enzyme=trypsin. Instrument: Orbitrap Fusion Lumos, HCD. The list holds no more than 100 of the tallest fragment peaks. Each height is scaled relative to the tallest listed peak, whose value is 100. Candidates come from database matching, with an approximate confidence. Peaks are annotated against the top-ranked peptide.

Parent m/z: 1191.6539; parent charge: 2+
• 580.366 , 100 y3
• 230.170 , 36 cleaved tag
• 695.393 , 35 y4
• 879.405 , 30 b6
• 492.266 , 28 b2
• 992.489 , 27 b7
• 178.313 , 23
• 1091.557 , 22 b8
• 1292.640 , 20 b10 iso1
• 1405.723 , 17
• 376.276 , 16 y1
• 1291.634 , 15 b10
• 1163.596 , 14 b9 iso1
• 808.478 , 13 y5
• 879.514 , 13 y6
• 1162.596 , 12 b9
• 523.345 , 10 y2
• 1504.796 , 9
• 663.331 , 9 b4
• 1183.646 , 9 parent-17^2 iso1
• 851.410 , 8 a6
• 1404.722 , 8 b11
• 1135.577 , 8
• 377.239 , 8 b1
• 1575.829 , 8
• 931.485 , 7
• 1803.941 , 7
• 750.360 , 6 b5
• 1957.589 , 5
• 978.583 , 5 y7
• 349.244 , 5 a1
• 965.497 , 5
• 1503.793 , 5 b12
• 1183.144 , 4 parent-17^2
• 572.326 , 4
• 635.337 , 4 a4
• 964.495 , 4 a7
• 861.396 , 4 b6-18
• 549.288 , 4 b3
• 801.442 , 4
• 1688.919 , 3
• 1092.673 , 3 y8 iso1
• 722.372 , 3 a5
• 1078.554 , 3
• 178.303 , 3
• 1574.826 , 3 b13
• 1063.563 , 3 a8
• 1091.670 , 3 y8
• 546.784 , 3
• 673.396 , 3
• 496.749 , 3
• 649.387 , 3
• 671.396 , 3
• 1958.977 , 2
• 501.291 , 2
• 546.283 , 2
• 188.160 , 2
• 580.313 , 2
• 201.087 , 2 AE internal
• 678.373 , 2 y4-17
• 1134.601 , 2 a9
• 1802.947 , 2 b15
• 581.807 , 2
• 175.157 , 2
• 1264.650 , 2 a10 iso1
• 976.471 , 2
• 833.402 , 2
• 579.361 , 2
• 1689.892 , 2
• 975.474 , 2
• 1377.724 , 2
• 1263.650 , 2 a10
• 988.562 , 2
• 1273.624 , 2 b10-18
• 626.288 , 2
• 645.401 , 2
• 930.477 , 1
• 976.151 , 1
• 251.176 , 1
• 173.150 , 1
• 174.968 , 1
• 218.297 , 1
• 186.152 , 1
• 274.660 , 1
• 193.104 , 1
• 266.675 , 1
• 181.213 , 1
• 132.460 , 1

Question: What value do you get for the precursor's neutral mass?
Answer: The expression (m/z − 1.00728) × 2 evaluates to 2381.293 Da.

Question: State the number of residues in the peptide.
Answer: Residue count: 18.

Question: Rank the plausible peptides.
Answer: [TMT6plex]-FDGNSELVAELVALN[Deamidated]GFK[TMT6plex]
Probability: 99%
Next best: nothing close

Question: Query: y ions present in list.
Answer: y1, y2, y3, y4, y5, y6, y7 and y8.

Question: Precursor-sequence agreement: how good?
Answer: The deviation from the calculated m/z of 1191.6515 is +2.0 ppm.

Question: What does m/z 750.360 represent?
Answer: m/z 750.360 is due to b5, that is, the first 5 residues (FDGNS), charge 1+.